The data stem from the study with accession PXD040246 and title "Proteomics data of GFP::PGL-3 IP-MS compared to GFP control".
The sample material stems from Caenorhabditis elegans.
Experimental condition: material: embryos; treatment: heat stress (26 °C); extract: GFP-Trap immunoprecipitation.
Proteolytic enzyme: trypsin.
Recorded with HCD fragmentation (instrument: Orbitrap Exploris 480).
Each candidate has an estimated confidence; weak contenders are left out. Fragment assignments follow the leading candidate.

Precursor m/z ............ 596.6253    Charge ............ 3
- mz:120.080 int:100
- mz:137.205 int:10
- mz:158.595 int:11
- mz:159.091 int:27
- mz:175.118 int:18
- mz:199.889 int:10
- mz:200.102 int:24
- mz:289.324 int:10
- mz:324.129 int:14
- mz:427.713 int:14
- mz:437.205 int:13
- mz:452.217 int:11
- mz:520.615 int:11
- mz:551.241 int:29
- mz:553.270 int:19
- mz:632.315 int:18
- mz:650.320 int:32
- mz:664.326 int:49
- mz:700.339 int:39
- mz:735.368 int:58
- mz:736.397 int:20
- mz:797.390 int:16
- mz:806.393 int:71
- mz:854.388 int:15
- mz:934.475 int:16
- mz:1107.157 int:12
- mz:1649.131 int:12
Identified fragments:
y1 +R	175.118
y3 +MM	437.205
y4 +N	551.241
y5 +L	664.326
y6 +A	735.368
y7 +A	806.393
y8 +Q	934.475
b3 +EHG	324.129
b6 +IVN	650.320
b7 +F	797.390
b8 2+ +G	427.713
b6-H2O	632.315
internal-QA	200.102
Imm-F	120.080
First choice: EHGIVNFGQAALNMMR, 0.99
PTMs: none
Elemental formula: C76H122N24O22S2
Mass error: -3.7 ppm
Share of listed intensity explained: 70%
Source protein: Dimethylglycine dehydrogenase, mitochondrial (CELE_Y37E3.17, A0A486WWC6)
Residues: 682-697
Taxon: Caenorhabditis elegans